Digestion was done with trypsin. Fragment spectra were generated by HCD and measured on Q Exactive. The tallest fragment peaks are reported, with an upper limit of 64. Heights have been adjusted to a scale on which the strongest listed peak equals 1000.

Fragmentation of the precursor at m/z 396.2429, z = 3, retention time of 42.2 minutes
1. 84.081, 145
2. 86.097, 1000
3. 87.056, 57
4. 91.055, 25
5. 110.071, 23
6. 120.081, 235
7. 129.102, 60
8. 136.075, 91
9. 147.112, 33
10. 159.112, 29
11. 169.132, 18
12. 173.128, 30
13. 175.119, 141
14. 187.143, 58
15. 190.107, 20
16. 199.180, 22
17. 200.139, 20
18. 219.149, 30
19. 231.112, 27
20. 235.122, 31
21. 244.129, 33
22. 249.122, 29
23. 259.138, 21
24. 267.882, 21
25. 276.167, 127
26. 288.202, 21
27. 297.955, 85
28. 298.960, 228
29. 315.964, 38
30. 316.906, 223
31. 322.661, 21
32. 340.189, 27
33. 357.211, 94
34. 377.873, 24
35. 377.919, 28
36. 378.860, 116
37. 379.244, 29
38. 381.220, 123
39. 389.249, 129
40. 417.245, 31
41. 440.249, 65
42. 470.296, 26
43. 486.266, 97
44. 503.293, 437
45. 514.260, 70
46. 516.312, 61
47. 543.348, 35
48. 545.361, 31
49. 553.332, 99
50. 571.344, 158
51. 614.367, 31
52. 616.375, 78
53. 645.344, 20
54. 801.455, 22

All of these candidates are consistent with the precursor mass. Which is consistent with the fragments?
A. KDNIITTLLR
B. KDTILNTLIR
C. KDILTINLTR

C
Looking at matched b and y ions, we get 3 for A, 5 for B and 9 for C.

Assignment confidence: near certain
Fragment matches:
86.097: Imm-L/I
503.293: y(4)
571.344: b(5)
84.081: Imm-K-NH3
175.119: y(1)
389.249: y(3)
276.167: y(2)
553.332: b(5)-H2O
486.266: y(4)-NH3
357.211: b(3)
616.375: y(5)
87.056: Imm-N
543.348: a(5)
244.129: b(2)
340.189: b(3)-NH3
470.296: b(4)
259.138: y(2)-NH3